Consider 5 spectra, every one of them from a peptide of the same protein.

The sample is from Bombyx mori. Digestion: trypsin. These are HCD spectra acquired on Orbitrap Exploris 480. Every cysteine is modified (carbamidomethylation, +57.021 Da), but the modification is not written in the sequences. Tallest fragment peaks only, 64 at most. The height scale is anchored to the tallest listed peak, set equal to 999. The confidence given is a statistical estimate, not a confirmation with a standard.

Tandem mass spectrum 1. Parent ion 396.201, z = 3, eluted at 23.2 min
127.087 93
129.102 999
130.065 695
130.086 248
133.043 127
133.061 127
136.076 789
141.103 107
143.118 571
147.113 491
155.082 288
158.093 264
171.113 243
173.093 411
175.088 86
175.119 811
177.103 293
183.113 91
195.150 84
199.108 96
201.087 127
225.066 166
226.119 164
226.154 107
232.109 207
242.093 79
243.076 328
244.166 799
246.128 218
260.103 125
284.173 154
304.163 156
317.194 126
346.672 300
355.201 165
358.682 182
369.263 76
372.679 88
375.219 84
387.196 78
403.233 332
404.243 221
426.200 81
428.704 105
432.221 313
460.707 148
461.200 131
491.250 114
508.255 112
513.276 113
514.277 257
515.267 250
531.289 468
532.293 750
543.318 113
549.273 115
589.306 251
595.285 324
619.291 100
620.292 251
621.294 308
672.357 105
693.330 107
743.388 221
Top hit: AEDKAEAVEPK [fairly confident, 90%]
Peaks accounted for: 129.102 [y1-H2O], 244.166 [y2], 147.113 [y1], 173.093 [a2], 130.086 [y1-NH3], 743.388 [y7], 355.201 [y3-H2O], 201.087 [b2], 549.273 [y10-H2O²⁺], 543.318 [y5], 226.154 [y2-H2O], 672.357 [y6], 426.200 [b4-H2O]

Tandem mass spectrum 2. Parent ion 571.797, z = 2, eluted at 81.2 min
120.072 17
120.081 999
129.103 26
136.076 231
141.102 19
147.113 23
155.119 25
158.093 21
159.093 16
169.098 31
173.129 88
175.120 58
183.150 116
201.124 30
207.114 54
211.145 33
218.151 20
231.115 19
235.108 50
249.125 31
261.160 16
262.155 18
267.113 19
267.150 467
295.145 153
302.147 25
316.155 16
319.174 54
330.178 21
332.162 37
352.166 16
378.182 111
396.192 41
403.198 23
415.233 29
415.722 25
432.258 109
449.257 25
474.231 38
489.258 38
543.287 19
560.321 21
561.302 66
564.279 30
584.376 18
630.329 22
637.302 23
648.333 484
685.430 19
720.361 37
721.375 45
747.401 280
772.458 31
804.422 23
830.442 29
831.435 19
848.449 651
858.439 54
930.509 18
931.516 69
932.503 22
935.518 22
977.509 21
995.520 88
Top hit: FFTVSELGSR [confident, 99%]
Peaks accounted for: 120.081 [immonium F], 848.449 [y8], 648.333 [y6], 267.150 [a2], 747.401 [y7], 295.145 [b2], 378.182 [b3-H2O], 432.258 [y4], 173.129 [int TV-CO], 995.520 [y9], 561.302 [y5], 175.120 [y1], 319.174 [y3], 396.192 [b3], 489.258 [y9-H2O²⁺], 249.125 [int FT], 564.279 [b5-H2O], 201.124 [int TV], 415.233 [y4-NH3], 830.442 [y8-H2O], 302.147 [y3-NH3], 415.722 [y8-H2O²⁺], 630.329 [y6-H2O], 158.093 [y1-NH3], 977.509 [y9-H2O], 231.115 [int FT-H2O], 543.287 [y5-H2O], 262.155 [y2], 316.155 [y6-NH3²⁺]

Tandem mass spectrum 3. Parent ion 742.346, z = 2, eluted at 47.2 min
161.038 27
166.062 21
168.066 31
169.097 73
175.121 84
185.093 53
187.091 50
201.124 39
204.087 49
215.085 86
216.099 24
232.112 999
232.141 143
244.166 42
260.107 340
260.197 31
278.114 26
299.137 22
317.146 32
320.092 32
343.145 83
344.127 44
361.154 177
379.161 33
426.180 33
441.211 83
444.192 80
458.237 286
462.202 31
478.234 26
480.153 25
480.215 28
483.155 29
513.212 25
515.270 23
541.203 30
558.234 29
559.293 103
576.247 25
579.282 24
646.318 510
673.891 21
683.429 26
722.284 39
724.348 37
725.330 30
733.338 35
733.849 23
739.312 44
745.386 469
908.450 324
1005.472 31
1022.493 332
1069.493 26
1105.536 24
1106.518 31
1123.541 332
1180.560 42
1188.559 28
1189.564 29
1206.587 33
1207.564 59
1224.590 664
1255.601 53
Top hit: CVTTNYVSTPEGR [confident, 99%]
Peaks accounted for: 232.112 [a2], 1224.590 [y11], 646.318 [y6], 745.386 [y7], 260.107 [b2], 1022.493 [y9], 1123.541 [y10], 908.450 [y8], 458.237 [y4], 361.154 [b3], 232.141 [y2], 175.121 [y1], 441.211 [y4-NH3], 343.145 [b3-H2O], 444.192 [b4-H2O], 1207.564 [y11-NH3], 739.312 [b6], 722.284 [b6-NH3], 201.124 [int VT], 733.338 [p-H2O²⁺], 1206.587 [y11-H2O], 379.161 [int TNY], 317.146 [int TTN], 462.202 [b4], 1106.518 [y10-NH3], 1005.472 [y9-NH3], 558.234 [b5-H2O], 278.114 [int NY], 478.234 [int TNYV], 576.247 [b5], 216.099 [int TN], 1105.536 [y10-H2O], 299.137 [int TTN-H2O]

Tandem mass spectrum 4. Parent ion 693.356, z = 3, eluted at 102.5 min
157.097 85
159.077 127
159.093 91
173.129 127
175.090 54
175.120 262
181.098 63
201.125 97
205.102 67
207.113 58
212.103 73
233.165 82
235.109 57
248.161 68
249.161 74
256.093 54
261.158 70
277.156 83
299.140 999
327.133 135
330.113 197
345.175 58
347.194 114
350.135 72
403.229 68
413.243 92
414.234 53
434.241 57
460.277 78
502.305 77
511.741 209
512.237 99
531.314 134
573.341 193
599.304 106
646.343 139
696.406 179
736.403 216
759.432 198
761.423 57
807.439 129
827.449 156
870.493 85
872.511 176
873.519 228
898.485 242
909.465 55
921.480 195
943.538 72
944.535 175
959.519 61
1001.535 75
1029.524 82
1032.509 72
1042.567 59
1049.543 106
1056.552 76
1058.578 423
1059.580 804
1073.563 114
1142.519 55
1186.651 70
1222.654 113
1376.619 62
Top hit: ERLPSLMAMQNAYAVLDR [confident, 99%]
Peaks accounted for: 175.120 [y1], 898.485 [b8], 736.403 [y6], 921.480 [y8], 573.341 [y5], 696.406 [b6], 827.449 [b7], 807.439 [y7], 1049.543 [y9], 870.493 [a8], 1029.524 [b9], 502.305 [y4], 1001.535 [a9], 1032.509 [y9-NH3], 403.229 [y3]
Another precursor seems to contribute: YYNALLDALAEK [z=2] - 327.133 [b2], 347.194 [y3], 460.277 [y4], 531.314 [y5], 646.343 [y6], 759.432 [y7], 872.511 [y8]

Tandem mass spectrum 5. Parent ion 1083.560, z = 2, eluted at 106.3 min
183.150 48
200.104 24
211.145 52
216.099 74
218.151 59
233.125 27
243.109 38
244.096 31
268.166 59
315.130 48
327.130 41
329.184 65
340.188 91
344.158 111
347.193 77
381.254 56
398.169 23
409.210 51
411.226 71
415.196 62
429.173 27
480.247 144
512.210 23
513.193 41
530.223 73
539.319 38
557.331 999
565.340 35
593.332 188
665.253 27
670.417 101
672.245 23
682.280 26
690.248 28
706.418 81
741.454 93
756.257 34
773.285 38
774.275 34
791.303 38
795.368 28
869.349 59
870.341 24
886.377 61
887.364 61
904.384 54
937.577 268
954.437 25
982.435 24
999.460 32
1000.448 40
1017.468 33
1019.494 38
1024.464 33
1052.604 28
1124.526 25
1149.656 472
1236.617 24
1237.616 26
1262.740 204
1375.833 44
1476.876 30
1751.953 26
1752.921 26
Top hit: TNQADCTILPDPVAIPIEAK [confident, 99%]
Peaks accounted for: 557.331 [y5], 1149.656 [y11], 937.577 [y9], 1262.740 [y12], 593.332 [int PDPVAI], 480.247 [int PDPVA], 344.158 [b3], 670.417 [y6], 741.454 [y7], 340.188 [int PIE], 347.193 [y3], 216.099 [b2], 530.223 [b5], 411.226 [int PIEA], 329.184 [y3-H2O], 415.196 [b4], 887.364 [b8-NH3], 886.377 [b8-H2O], 268.166 [int PVA], 218.151 [y2], 381.254 [int PVAI], 904.384 [b8], 211.145 [int LP], 409.210 [int PDPV], 315.130 [int QAD], 183.150 [int LP-CO], 1375.833 [y13], 513.193 [b5-NH3], 327.130 [b3-NH3], 1000.448 [b9-NH3], 773.285 [b7-H2O], 539.319 [y5-H2O], 243.109 [int NQ], 791.303 [b7], 774.275 [b7-NH3], 1017.468 [b9], 999.460 [b9-H2O], 1476.876 [y14], 690.248 [b6], 1052.604 [y10], 429.173 [int NQAD], 200.104 [int QA], 512.210 [b5-H2O], 672.245 [b6-H2O], 398.169 [b4-NH3]

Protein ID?
32 kDa apolipoprotein (B9VTR5).

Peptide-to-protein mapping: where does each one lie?
FFTVSELGSR (47-56), CVTTNYVSTPEGR (57-69), ERLPSLMAMQNAYAVLDR (150-167), TNQADCTILPDPVAIPIEAK (178-197), AEDKAEAVEPK (268-278).

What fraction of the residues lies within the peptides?
The peptides cover 72 of the 285 residues, i.e. 25%.